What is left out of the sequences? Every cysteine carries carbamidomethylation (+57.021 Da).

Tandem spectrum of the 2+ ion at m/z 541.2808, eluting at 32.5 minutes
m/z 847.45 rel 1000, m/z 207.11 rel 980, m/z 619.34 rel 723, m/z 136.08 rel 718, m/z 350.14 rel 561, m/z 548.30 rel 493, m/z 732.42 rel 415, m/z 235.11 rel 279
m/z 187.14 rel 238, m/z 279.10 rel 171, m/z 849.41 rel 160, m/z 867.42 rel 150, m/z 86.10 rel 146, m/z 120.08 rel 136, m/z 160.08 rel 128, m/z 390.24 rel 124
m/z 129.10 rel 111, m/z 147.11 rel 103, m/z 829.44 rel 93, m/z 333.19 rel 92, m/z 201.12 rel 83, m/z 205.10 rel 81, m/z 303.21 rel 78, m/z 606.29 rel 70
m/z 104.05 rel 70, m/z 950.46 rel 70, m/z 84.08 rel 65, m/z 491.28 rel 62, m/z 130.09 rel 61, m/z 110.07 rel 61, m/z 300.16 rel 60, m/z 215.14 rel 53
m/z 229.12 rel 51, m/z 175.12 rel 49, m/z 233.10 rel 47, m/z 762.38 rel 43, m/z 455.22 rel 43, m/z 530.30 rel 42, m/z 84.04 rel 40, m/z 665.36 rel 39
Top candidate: AYDLAGTSGVK
ID confidence: 0.99
Modifications: none; Chemical formula: C47H76N12O17; Calculated monoisotopic mass: 1080.5451 Da; Precursor error: +1.8 ppm; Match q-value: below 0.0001; Source protein: DNA topoisomerase 2 (TGME49_312230, S8ERM4); Position in protein: 264-274; Protein's organism: Toxoplasma gondii; Order taken from the database: A1-Y2, G9-V10
Ions assigned: imm K-NH3 (84.08), imm L/I (86.10), y1-H2O (129.10), y1-NH3 (130.09), imm Y (136.08), y1 (147.11), int. DL-CO (201.12), a2 (207.11), int. DL (229.12), b2 (235.11), int. YD (279.10), int. DLA (300.16), y3 (303.21), b3 (350.14), y4 (390.24), y5 (491.28), y6-H2O (530.30), y6 (548.30), y7 (619.34), y8 (732.42), y9-H2O (829.44), y9 (847.45)

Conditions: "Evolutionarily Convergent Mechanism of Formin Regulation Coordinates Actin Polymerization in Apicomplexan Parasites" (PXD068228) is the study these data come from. Sample organism: Toxoplasma gondii ME49. Sample details: strain: ME49; extract: in-gel tryptic digest. Peptides were generated by digestion with trypsin. Acquisition was done on Orbitrap Eclipse.